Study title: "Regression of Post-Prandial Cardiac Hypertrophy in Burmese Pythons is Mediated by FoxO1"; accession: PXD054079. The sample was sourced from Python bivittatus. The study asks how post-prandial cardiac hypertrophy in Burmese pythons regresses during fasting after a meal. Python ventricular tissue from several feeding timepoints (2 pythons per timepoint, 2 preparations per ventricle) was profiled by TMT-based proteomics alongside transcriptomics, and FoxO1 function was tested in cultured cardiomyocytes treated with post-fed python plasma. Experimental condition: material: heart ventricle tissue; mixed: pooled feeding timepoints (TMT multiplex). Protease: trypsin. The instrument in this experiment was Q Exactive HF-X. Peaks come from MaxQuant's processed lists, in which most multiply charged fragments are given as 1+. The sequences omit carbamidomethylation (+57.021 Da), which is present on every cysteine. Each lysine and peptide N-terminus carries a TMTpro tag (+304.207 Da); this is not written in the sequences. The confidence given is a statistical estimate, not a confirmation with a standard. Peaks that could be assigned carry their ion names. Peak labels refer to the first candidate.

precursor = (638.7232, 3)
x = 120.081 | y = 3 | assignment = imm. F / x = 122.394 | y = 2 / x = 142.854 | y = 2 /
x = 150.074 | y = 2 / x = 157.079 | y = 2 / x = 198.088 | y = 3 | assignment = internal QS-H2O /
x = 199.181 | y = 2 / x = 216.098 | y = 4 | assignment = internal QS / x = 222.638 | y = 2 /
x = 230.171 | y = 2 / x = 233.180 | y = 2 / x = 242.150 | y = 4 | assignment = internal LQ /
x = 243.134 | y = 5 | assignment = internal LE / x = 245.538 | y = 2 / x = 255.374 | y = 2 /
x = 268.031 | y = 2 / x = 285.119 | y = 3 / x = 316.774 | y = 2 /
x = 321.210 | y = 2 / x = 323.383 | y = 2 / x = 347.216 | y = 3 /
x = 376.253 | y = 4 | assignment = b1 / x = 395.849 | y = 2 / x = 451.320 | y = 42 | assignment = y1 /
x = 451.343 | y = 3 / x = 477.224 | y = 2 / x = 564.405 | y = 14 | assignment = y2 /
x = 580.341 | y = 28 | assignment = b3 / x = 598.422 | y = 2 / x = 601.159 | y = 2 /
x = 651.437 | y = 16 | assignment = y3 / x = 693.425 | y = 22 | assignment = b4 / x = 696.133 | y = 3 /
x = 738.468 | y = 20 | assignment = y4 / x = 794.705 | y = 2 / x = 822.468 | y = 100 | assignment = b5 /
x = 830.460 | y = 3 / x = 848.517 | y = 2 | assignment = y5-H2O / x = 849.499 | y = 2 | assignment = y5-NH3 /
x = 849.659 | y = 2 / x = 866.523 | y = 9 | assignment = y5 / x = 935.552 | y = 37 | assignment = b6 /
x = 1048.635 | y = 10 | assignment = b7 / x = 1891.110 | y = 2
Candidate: AGFLELLQSSLK 99%
Modifications: only the fixed ones
Elemental formula: C76[13C]14H150N16[15N]4O24
Theoretical neutral mass: 1913.1483 Da
Error: -0.3 ppm
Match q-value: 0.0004
Species: Python bivittatus